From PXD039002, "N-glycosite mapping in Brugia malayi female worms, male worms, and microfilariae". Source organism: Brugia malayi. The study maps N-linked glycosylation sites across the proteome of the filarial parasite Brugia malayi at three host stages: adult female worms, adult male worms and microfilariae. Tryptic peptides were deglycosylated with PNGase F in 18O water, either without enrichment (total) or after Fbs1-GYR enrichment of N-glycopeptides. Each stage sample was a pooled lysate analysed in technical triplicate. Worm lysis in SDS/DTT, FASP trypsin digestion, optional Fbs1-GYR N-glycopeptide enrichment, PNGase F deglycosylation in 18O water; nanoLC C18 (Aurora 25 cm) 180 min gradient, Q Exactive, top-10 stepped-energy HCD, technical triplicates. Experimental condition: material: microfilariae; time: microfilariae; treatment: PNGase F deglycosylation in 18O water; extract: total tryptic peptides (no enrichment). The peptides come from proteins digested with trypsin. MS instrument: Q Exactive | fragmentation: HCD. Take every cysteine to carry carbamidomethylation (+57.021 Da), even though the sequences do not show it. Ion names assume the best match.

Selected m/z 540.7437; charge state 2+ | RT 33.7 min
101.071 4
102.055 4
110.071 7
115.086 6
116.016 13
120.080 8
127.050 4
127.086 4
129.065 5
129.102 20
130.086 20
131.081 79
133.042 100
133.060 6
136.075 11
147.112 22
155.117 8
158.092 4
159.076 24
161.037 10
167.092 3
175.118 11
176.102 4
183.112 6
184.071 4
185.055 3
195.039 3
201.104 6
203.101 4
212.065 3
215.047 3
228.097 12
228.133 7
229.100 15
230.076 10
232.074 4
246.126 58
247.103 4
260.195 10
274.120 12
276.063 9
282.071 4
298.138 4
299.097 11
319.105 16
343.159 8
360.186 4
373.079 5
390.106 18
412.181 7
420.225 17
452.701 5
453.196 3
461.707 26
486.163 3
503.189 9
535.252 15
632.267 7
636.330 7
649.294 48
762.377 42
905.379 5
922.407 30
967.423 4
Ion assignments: y1 at 147.112, y2 at 260.195, y3 at 420.225, y4 at 535.252, y5 at 649.294, y6 at 762.377, y7 at 922.407, y7++ at 461.707, b2 at 159.076, b3 at 319.105, y1-H2O at 129.102, y1-NH3 at 130.086, y5-NH3 at 632.267, y7-NH3 at 905.379, y7-H2O++ at 452.701, y7-NH3++ at 453.196, a2 at 131.081, internal-LN at 228.133, internal-ND at 230.076, internal-AC at 232.074, internal-CL-CO at 246.126, internal-CL at 274.120, internal-DC at 276.063, internal-LND at 343.159, internal-NDC at 390.106, internal-CLND at 503.189, Imm-C(cam) at 133.042
ID: SACLNDCLK [0.99]
Modifications: only the fixed ones
Calculated mass: 1079.4740 Da
Precursor error: -1.0 ppm
Share of listed intensity explained: 74%
Bonds covered: 7 of 8
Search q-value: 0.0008
From protein: Bm8924 (Bm8924, A0A7I4NNF9)
Position in protein: 31-39
Precursor neutral mass: 1079.473 Da
Termini: one end was not made by the enzyme